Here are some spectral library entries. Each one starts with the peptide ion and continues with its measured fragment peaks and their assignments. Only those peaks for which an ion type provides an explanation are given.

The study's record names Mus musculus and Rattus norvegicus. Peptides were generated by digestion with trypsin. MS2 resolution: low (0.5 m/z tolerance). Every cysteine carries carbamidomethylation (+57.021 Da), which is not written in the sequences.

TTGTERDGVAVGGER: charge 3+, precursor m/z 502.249
203.09(35) b_2+
418.22(394) y_4+
419.27(52) y_4+ M+1
450.18(91) b_9-H2O++
459.43(70) b_9++
508.39(30) y_10++
517.30(162) y_5+
518.32(40) y_5+ M+1
535.43(87) b_11-H2O++
544.44(123) b_11++
588.35(224) y_6+
589.43(39) y_6+ M+1
623.53(71) y_12++
643.07(87) y_13-H2O++
652.07(999) y_13++
917.57(35) b_9+
988.58(37) b_10+
Assignment confidence: 99%

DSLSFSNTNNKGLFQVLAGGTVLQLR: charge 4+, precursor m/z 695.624
403.25(123) b_4+
416.38(228) y_3+
529.36(999) y_4+
530.39(191) y_4+ M+1
628.52(232) y_5+
729.63(175) y_6+
751.48(183) b_7+
763.65(157) b_14++
825.63(849) y_8-H2O+
827.53(416) b_15++
843.62(694) y_8+
844.72(163) y_8+ M+1
868.15(532) b_16-H2O++
877.14(685) b_16++
896.59(526) y_9-H2O+
897.68(160) y_9-H2O+ M+1
933.82(331) b_17++
969.01(138) b_18++
997.79(202) b_19++
1076.96(124) b_21++
Assignment confidence: 99%